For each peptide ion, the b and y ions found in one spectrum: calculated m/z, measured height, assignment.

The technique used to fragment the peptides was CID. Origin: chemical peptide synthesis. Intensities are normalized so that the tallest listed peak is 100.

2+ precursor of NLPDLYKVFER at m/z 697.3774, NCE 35
583.8138 → 100 [y9^2+]
1166.6205 → 20 [y9]
841.4567 → 6 [y6]
477.7740 → 5 [y7^2+]
550.2984 → 5 [y4]
640.3559 → 5 [y10^2+]
678.3933 → 5 [y5]
451.2299 → 4 [y3]
954.5407 → 4 [y7]
535.2875 → 2 [y8^2+]
1069.5676 → 2 [y8]
716.3614 → 1 [b6]

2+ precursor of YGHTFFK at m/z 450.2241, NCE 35
441.2496 → 100 [y3]
340.1818 → 90 [y5^2+]
542.2973 → 21 [y4]
753.3355 → 17 [b6]
368.6925 → 15 [y6^2+]
358.1510 → 13 [b3]
736.3777 → 13 [y6]
679.3562 → 10 [y5]
147.1128 → 8 [y1]
294.1812 → 5 [y2]
221.0921 → 4 [b2]
606.2671 → 4 [b5]
459.1987 → 2 [b4]
377.1714 → 1 [b6^2+]

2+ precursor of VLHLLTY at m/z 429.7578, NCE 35
677.4344 → 100 [b6]
182.0812 → 67 [y1]
576.3868 → 53 [b5]
283.1288 → 48 [y2]
463.3027 → 8 [b4]
350.2187 → 6 [b3]
339.2209 → 5 [b6^2+]
646.3559 → 4 [y5]
396.2129 → 3 [y3]
213.1598 → 2 [b2]
509.2970 → 2 [y4]
759.4399 → 1 [y6]

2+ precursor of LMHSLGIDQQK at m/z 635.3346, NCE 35
513.2723 → 100 [y9^2+]
888.4785 → 36 [y8]
688.3624 → 30 [y6]
801.4465 → 17 [y7]
582.3068 → 16 [b5]
382.1907 → 15 [b3]
518.2569 → 14 [y4]
867.4393 → 13 [b8]
752.4124 → 11 [b7]
1025.5375 → 9 [y9]
578.7926 → 8 [y10^2+]
403.2299 → 7 [y3]
469.2228 → 6 [b4]
1123.5564 → 5 [b10]
401.2269 → 3 [y7^2+]
995.4979 → 3 [b9]
275.1714 → 2 [y2]
498.2526 → 2 [b9^2+]
562.2819 → 1 [b10^2+]
639.3283 → 1 [b6]

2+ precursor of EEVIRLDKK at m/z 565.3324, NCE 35
855.4570 → 100 [b7]
983.5520 → 36 [b8]
275.2078 → 31 [y2]
500.8111 → 15 [y8^2+]
436.2898 → 7 [y7^2+]
492.2797 → 7 [b8^2+]
772.5040 → 4 [y6]
871.5724 → 4 [y7]
259.0925 → 3 [b2]
627.3461 → 3 [b5]
659.4199 → 3 [y5]
740.4301 → 1 [b6]

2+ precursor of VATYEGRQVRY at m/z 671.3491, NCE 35
580.8122 → 100 [b10^2+]
389.7196 → 69 [y6^2+]
1004.5160 → 31 [b9]
565.3093 → 23 [y4]
777.3890 → 15 [b7]
778.4318 → 15 [y6]
905.4476 → 15 [b8]
338.1823 → 8 [y2]
437.2507 → 8 [y3]
586.2964 → 8 [y9^2+]

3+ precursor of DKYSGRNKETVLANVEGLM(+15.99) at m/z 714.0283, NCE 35
988.0158 → 100 [b18^2+]
902.9630 → 37 [b16^2+]
931.4738 → 27 [b17^2+]
838.4418 → 17 [b15^2+]
696.3675 → 14 [b12^2+]
949.4850 → 10 [b8]
639.8255 → 8 [b11^2+]
731.8860 → 6 [b13^2+]
788.9075 → 6 [b14^2+]
336.1588 → 3 [y3]
678.3127 → 3 [y6]
862.4339 → 3 [y8]
867.4462 → 3 [y16^2+]
279.1373 → 2 [y2]
465.2014 → 2 [y4]
564.2698 → 2 [y5]
590.2913 → 2 [b10^2+]
660.3474 → 2 [y12^2+]
749.3498 → 2 [y7]
539.7675 → 1 [b9^2+]
821.3900 → 1 [b7]
823.9302 → 1 [y15^2+]

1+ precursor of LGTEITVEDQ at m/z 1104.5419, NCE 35
958.4728 → 100 [b9]
714.4033 → 41 [b7]
843.4458 → 25 [b8]
591.2620 → 22 [y5]
615.3348 → 15 [b6]
704.3461 → 13 [y6]
514.2871 → 8 [b5]
401.2031 → 5 [b4]
991.4578 → 3 [y9]
490.2144 → 2 [y4]
934.4364 → 2 [y8]

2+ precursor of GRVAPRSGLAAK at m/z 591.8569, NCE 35
518.8041 → 100 [b11^2+]
969.5840 → 43 [y10]
214.1299 → 29 [b2]
483.2856 → 29 [b10^2+]
799.4785 → 29 [y8]
870.5156 → 29 [y9]
459.2926 → 14 [y5]
546.3246 → 14 [y6]
702.4257 → 14 [y7]
724.4213 → 14 [b7]

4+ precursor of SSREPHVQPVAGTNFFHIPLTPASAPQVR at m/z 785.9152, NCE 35
631.3115 → 100 [b17^3+]
669.0062 → 88 [b18^3+]
1136.6422 → 60 [y11]
894.4819 → 41 [y25^3+]
461.2305 → 22 [b8^2+]
1110.5999 → 22 [y21^2+]
877.9341 → 21 [b16^2+]
825.4577 → 17 [y8]
460.2150 → 16 [b4]
1003.0056 → 14 [b18^2+]
767.4304 → 10 [y14^2+]
740.7357 → 9 [y21^3+]
772.7343 → 8 [b21^3+]
804.3999 → 8 [b15^2+]
921.4537 → 7 [b8]
946.4636 → 7 [b17^2+]
739.0518 → 6 [b20^3+]
1012.5392 → 6 [y19^2+]
559.2911 → 5 [b10^2+]
694.3267 → 5 [b6]
926.5054 → 5 [y9]
977.0207 → 5 [y18^2+]
413.2325 → 4 [y8^2+]
568.8248 → 4 [y11^2+]
594.8096 → 4 [b11^2+]
625.3668 → 4 [y12^2+]
728.4050 → 4 [y7]
1158.5978 → 4 [b21^2+]
499.2987 → 3 [y4]
570.3358 → 3 [y5]
657.3679 → 3 [y6]
730.8657 → 3 [b14^2+]
793.3951 → 3 [b7]
331.1725 → 2 [b3]
347.6670 → 2 [b6^2+]
509.7569 → 2 [b9^2+]
623.3204 → 2 [b12^2+]
701.3571 → 2 [b19^3+]
805.0852 → 2 [b22^3+]
828.7643 → 2 [b23^3+]
897.9861 → 2 [y16^2+]
948.5099 → 2 [y17^2+]
956.4911 → 2 [b27^3+]
989.5298 → 2 [y27^3+]
1108.0740 → 2 [b20^2+]
1174.6292 → 2 [y22^2+]
1249.7263 → 2 [y12]
397.2012 → 1 [b7^2+]
536.6024 → 1 [b15^3+]
840.9647 → 1 [y15^2+]
857.7750 → 1 [b24^3+]
913.8049 → 1 [b26^3+]